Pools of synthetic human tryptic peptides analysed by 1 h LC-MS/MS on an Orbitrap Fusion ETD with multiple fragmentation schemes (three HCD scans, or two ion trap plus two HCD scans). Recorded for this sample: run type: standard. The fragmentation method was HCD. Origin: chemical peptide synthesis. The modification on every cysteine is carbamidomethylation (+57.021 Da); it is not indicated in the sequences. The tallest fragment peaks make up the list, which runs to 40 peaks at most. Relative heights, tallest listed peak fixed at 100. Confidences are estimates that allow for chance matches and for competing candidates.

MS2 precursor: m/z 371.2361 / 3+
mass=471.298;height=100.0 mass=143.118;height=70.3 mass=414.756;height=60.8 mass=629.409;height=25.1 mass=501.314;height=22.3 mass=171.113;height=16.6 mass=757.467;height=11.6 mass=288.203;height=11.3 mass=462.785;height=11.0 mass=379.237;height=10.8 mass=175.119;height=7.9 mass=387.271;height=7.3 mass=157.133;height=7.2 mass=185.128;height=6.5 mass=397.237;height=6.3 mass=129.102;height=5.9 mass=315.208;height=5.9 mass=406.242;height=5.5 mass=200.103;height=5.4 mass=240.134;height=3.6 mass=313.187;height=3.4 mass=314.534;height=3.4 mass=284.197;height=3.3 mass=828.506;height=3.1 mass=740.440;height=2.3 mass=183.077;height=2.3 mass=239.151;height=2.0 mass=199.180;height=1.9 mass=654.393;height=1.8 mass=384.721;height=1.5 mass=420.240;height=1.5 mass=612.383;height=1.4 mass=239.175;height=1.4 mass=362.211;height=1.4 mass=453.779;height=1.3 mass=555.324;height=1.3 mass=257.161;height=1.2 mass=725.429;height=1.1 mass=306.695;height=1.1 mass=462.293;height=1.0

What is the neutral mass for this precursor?
Neutral mass = 3 × (m/z − 1.00728) = 1110.686 Da.

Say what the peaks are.
143.118 (a2), 157.133 (LA-CO internal), 171.113 (b2), 175.119 (y1), 185.128 (LA internal), 200.103 (AQ internal), 257.161 (QK internal), 284.197 (b3), 288.203 (y2), 306.695 (y5-NH3(2+)), 313.187 (LAQ internal), 314.534 (y8(3+)), 315.208 (y5(2+)), 379.237 (y6(2+)), 387.271 (y3), 406.242 (y7-NH3(2+)), 414.756 (y7(2+)), 462.785 (y8-NH3(2+)), 471.298 (y8(2+)), 501.314 (y4), 612.383 (y5-NH3), 629.409 (y5), 725.429 (b7), 740.440 (y6-NH3), 757.467 (y6), 828.506 (y7)

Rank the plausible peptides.
GLLAQKNVIR
Conf.: 0.99